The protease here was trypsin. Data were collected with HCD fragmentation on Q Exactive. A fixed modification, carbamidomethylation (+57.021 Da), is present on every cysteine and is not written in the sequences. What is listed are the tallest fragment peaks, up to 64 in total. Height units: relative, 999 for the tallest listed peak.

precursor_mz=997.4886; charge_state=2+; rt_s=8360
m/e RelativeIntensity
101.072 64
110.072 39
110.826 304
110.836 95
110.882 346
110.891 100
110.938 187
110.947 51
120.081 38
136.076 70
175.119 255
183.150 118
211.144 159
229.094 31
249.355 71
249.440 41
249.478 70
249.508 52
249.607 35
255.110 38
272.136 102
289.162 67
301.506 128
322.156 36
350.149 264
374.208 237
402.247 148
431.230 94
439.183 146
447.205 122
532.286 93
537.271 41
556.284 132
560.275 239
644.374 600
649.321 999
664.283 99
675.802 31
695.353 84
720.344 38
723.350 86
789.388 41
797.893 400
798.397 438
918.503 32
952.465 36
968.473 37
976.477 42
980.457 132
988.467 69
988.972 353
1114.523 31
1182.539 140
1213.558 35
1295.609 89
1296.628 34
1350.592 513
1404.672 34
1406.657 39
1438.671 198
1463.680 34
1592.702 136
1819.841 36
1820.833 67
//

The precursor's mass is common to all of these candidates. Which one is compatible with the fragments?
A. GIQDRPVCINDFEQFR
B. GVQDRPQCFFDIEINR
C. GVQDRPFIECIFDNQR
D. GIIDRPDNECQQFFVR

It is B, GVQDRPQCFFDIEINR. Per candidate, the matched b and y ions number 2 for A, 13 for B, 6 for C and 2 for D.

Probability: 0.90
Ions assigned: 101.072 [imm. Q], 120.081 [imm. F], 175.119 [y1], 272.136 [y2-NH3], 289.162 [y2], 402.247 [y3], 556.284 [b5], 644.374 [y5], 675.802 [b11^2], 789.388 [y12-NH3^2], 797.893 [y12^2], 798.397 [y12^2 iso1], 988.467 [prec-H2O^2], 988.972 [prec-NH3^2], 1213.558 [y9], 1350.592 [b11], 1438.671 [y11], 1463.680 [b12], 1592.702 [b13], 1819.841 [b15], 1820.833 [y14-NH3]